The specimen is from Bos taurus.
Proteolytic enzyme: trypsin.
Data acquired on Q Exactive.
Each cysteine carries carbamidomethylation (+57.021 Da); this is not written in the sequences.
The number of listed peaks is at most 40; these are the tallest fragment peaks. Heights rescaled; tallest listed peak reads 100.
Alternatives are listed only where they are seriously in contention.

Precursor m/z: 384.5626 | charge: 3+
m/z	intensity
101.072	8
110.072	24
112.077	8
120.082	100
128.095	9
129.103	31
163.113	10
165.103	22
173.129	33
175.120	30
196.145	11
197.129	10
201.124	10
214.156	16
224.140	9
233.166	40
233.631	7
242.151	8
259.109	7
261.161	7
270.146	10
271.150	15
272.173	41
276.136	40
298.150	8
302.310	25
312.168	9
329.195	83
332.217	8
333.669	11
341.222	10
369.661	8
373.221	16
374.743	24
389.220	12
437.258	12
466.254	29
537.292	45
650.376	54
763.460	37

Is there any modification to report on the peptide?
No modification to report.

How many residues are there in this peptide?
The peptide is 10 residues long.

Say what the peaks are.
- 101.072: immonium Q
- 110.072: immonium H
- 120.082: immonium F
- 165.103: y3²⁺
- 175.120: y1
- 214.156: internal QL-CO
- 233.166: a2
- 233.631: y4²⁺
- 242.151: internal QL
- 261.161: b2
- 276.136: internal FQ
- 312.168: y3-NH3
- 329.195: y3
- 389.220: b3
- 466.254: y4
- 537.292: y5
- 650.376: y6
- 763.460: y7

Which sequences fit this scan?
{"IFQLLAHPGR": "very strong"}

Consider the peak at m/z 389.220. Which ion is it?
m/z 389.220 is labelled b3, which refers to the first 3 residues (IFQ), charge 1+.

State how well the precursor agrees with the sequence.
That is an error of +4.2 ppm, since the calculated m/z is 384.5610.

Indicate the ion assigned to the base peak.
What appears at m/z 120.082 is immonium F, namely the immonium ion of phenylalanine.